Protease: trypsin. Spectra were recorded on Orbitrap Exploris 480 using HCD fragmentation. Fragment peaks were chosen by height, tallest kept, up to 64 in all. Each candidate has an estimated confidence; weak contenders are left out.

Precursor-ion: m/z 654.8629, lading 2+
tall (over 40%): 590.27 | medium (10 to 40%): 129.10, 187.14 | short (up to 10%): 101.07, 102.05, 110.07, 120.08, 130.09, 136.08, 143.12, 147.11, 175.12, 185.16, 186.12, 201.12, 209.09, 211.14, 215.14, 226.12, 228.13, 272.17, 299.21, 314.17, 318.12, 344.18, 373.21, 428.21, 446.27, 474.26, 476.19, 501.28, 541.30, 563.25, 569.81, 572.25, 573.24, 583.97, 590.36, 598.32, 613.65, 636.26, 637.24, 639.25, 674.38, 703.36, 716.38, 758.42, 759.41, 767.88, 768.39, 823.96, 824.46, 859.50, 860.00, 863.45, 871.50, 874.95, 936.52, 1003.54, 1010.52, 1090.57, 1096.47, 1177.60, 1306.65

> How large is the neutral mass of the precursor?
1307.711 Da, from (m/z − 1.00728) × 2.

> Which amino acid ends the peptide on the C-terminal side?
It is lysine (K).

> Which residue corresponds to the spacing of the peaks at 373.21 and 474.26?
The spacing comes out at 101.05. That corresponds to threonine (T), residue mass 101.05.

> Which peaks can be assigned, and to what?
y1 +K 147.11 | y3 +PE 373.21 | y4 +T 474.26 | y6 +EI 716.38 | y7 +F 863.45 | y8 +F 1010.52 | y9^2 +K 569.81 | y10^2 +G 598.32 | b3 +LGK 299.21 | b4 +F 446.27 | b8 936.52 | y1-H2O 129.10 | y1-NH3 130.09 | a2 143.12 | Imm-E 102.05 | Imm-F 120.08

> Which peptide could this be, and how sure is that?
LGKFFEITPEK
Match confidence: firm, 99%

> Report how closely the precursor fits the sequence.
Calculation gives m/z 654.8635, hence an error of -1.0 ppm.

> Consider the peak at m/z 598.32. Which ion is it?
The peak at m/z 598.32 is y10^2: the last 10 residues (GKFFEITPEK), charge 2+.

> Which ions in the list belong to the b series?
b3, b4 and b8.